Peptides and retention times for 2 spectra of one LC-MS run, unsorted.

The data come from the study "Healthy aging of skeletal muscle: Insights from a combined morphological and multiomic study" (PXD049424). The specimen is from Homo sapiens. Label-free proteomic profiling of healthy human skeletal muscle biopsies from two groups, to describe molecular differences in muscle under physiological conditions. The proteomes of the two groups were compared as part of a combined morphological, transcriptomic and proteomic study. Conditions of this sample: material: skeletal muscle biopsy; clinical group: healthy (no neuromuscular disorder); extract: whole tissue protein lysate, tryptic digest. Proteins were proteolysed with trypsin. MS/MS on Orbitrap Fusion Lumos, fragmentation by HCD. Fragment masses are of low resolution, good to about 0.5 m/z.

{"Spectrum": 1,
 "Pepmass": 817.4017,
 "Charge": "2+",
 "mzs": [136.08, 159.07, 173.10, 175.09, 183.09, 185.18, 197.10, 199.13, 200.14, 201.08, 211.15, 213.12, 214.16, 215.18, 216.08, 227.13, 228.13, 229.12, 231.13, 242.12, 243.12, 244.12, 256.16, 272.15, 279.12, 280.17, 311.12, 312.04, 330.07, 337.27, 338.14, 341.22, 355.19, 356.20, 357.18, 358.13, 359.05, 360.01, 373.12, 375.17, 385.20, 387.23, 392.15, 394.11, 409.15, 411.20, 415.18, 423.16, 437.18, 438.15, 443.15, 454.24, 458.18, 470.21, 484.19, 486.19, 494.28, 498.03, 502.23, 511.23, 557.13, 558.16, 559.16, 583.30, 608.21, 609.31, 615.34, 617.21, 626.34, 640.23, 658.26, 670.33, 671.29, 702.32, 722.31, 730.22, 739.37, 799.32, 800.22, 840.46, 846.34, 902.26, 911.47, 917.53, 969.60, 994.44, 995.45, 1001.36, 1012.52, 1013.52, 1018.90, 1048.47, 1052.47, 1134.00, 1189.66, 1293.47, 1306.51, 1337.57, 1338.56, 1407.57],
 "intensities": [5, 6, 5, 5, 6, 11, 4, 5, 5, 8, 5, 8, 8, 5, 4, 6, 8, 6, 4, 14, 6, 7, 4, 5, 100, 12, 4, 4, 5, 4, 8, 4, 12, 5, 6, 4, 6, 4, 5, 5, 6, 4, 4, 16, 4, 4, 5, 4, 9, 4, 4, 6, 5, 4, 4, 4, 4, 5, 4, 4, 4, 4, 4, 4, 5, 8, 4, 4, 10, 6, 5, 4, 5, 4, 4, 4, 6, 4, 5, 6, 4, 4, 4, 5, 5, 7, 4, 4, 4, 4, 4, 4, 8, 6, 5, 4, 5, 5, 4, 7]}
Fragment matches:
* 279.12 = y2
* 394.11 = y3
* 242.12 = b2
* 355.19 = b3
* 454.24 = b4
* 511.23 = b5
* 626.34 = b6
* 739.37 = b7
* 911.47 = b9
* 1012.52 = b10
* 337.27 = b3-H2O
* 338.14 = b3-NH3
* 437.18 = b4-NH3
* 494.28 = b5-NH3
* 608.21 = b6-H2O
* 609.31 = b6-NH3
* 722.31 = b7-NH3
* 994.44 = b10-H2O
* 1337.57 = b13-H2O
* 136.08 = imm Y
* 438.15 = b4-NH3 iso1
Sequences that fit: {"QILVGDIGDTVEDPY": 0.99}
Recorded at 76.6 min

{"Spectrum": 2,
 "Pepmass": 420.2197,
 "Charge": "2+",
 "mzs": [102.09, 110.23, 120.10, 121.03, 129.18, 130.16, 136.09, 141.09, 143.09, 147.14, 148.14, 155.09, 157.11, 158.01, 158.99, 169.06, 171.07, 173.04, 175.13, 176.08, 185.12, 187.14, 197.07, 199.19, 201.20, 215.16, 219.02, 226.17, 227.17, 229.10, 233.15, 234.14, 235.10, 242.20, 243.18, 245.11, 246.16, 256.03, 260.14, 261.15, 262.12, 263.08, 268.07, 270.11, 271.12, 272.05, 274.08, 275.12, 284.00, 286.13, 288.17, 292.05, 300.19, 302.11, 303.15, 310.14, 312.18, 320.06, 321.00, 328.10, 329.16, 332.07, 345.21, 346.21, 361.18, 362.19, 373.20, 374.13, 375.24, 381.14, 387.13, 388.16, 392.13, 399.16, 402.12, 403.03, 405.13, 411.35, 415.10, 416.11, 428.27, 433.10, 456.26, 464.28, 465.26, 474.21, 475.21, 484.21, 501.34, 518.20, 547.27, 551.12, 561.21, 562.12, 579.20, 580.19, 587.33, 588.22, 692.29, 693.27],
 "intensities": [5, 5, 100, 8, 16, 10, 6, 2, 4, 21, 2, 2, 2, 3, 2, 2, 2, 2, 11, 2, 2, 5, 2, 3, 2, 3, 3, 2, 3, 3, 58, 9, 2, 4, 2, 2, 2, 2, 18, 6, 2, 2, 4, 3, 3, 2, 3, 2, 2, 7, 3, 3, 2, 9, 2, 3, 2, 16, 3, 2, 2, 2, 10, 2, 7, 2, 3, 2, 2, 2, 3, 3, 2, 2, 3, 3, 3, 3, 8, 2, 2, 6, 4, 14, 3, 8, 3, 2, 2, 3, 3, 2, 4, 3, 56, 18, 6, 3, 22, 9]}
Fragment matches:
* 147.14 = y1
* 260.14 = y2
* 361.18 = y3
* 464.28 = y4
* 579.20 = y5
* 692.29 = y6
* 561.21 = y5-H2O
* 233.15 = a2
* 362.19 = y3 iso1
* 465.26 = y4 iso1
Sequences that fit: {"FIDCTLK": 0.99}
Recorded at 35.4 min